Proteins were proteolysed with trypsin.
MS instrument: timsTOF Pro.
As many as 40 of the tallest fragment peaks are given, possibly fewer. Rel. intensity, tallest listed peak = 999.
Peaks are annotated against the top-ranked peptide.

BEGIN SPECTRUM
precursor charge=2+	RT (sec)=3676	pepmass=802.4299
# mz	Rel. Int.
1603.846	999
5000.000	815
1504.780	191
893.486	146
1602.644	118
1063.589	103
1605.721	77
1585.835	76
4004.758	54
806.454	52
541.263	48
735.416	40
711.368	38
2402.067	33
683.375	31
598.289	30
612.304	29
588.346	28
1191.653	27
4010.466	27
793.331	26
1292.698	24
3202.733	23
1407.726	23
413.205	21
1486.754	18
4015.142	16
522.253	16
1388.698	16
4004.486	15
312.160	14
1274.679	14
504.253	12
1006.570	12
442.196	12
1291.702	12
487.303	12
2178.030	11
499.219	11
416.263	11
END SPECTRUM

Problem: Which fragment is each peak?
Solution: y_3 +LQR at 416.263, y_4 +A at 487.303, y_5 +T at 588.346, y_6 +F at 735.416, y_7 +A at 806.454, y_8 +S at 893.486, y_9 +I at 1006.570, y_10 +G at 1063.589, y_11 +Q at 1191.653, y_12 +T at 1292.698, y_13 +D at 1407.726, y_14 +P at 1504.780, b_4 at 413.205, b_5 +Q at 541.263, b_6 +G at 598.289, b_7 +I at 711.368, y_12-H2O at 1274.679, a_7 at 683.375, precursor at 1603.846, int. PDTQ at 442.196, int. PDTQG at 499.219, int. PDTQGI at 612.304

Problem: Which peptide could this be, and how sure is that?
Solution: VPDTQGISAFTALQR
How sure: 99%

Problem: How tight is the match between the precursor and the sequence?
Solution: The computed m/z is 802.4256; the error is therefore +5.4 ppm.

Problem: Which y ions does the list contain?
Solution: y3, y4, y5, y6, y7, y8, y9, y10, y11, y12, y13 and y14.

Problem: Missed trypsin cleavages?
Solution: There are none.